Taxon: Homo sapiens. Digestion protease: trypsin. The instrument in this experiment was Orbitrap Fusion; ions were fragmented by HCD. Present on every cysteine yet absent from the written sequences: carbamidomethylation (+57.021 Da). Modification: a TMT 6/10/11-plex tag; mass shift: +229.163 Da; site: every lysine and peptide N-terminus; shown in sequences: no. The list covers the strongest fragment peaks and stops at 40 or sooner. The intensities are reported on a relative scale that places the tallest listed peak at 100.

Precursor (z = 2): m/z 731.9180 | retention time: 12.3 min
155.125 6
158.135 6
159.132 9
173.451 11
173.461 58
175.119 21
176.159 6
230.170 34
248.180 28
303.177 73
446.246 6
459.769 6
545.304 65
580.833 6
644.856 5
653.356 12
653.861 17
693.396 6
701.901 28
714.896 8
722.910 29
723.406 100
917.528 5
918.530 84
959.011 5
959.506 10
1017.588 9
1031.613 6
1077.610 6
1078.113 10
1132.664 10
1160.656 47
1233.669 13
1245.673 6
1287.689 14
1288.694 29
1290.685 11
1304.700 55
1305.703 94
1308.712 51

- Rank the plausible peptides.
  SEKDLEQR (confident)

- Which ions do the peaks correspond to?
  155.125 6 n/a
158.135 6 n/a
159.132 9 n/a
173.451 11 n/a
173.461 58 n/a
175.119 21 y1
176.159 6 n/a
230.170 34 cleaved tag
248.180 28 n/a
303.177 73 y2
446.246 6 b2
459.769 6 b4^2
545.304 65 y4
580.833 6 b6^2
644.856 5 b7^2
653.356 12 n/a
653.861 17 n/a
693.396 6 n/a
701.901 28 n/a
714.896 8 n/a
722.910 29 precursor-H2O^2
723.406 100 precursor-NH3^2
917.528 5 n/a
918.530 84 b4
959.011 5 n/a
959.506 10 n/a
1017.588 9 y6
1031.613 6 b5
1077.610 6 n/a
1078.113 10 n/a
1132.664 10 a6
1160.656 47 b6
1233.669 13 n/a
1245.673 6 n/a
1287.689 14 n/a
1288.694 29 n/a
1290.685 11 n/a
1304.700 55 n/a
1305.703 94 n/a
1308.712 51 n/a

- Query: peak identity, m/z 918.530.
  Peak m/z 918.530 -> b4: the first 4 residues (SEKD), charge 1+.